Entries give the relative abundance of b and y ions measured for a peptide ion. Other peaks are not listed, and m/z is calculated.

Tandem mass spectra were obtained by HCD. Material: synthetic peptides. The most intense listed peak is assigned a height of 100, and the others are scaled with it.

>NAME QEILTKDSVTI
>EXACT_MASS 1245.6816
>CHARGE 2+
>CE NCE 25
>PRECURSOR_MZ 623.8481
(132.102 : 25) <y1>
(233.150 : 100) <y2>
(258.108 : 37) <b2>
(371.193 : 21) <b3>
(484.277 : 11) <b4>
(558.301 : 14) <b10²⁺>
(662.372 : 15) <y6>
(763.420 : 44) <y7>
(876.504 : 42) <y8>
(989.588 : 35) <y9>
(1014.547 : 22) <b9>

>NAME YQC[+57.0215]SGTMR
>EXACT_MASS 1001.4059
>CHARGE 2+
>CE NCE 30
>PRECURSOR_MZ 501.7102
(175.119 : 8) <y1>
(292.129 : 27) <b2>
(306.159 : 1) <y2>
(356.149 : 1) <y6²⁺>
(420.179 : 4) <y7²⁺>
(452.160 : 4) <b3>
(464.229 : 11) <y4>
(551.261 : 23) <y5>
(711.291 : 100) <y6>
(839.350 : 6) <y7>

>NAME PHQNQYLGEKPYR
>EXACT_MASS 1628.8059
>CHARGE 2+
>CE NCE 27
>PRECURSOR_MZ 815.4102
(175.119 : 11) <y1>
(235.119 : 96) <b2>
(363.178 : 24) <b3>
(435.235 : 37) <y3>
(563.330 : 31) <y4>
(605.279 : 12) <b5>
(698.354 : 33) <y11²⁺>
(749.394 : 33) <y6>
(766.884 : 100) <y12²⁺>
(768.342 : 10) <b6>
(862.478 : 31) <y7>
(881.426 : 13) <b7>
(1025.542 : 19) <y8>
(1067.490 : 18) <b9>
(1153.600 : 12) <y9>
(1195.585 : 17) <b10>
(1267.643 : 40) <y10>
(1395.702 : 62) <y11>

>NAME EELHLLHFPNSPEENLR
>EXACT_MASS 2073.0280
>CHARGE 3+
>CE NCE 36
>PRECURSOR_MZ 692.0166
(175.119 : 23) <y1>
(259.092 : 29) <b2>
(288.203 : 7) <y2>
(372.177 : 2) <b3>
(379.196 : 30) <y6²⁺>
(402.246 : 24) <y3>
(436.735 : 22) <b7²⁺>
(509.235 : 37) <b4>
(528.259 : 16) <y9²⁺>
(531.289 : 37) <y4>
(601.794 : 4) <y10²⁺>
(615.817 : 2) <b10²⁺>
(622.320 : 46) <b5>
(660.331 : 28) <y5>
(670.323 : 5) <y11²⁺>
(735.404 : 40) <b6>
(757.384 : 100) <y6>
(783.407 : 1) <y13²⁺>
(844.416 : 48) <y7>
(851.937 : 3) <y14²⁺>
(872.462 : 20) <b7>
(908.479 : 1) <y15²⁺>
(958.459 : 34) <y8>
(1019.531 : 7) <b8>
(1055.512 : 80) <y9>
(1202.580 : 12) <y10>
(1339.639 : 4) <y11>
(1452.723 : 2) <y12>

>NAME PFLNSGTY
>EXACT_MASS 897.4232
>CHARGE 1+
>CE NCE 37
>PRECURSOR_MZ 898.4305
(182.081 : 7) <y1>
(245.128 : 100) <b2>
(283.129 : 6) <y2>
(358.213 : 17) <b3>
(472.255 : 7) <b4>
(559.287 : 1) <b5>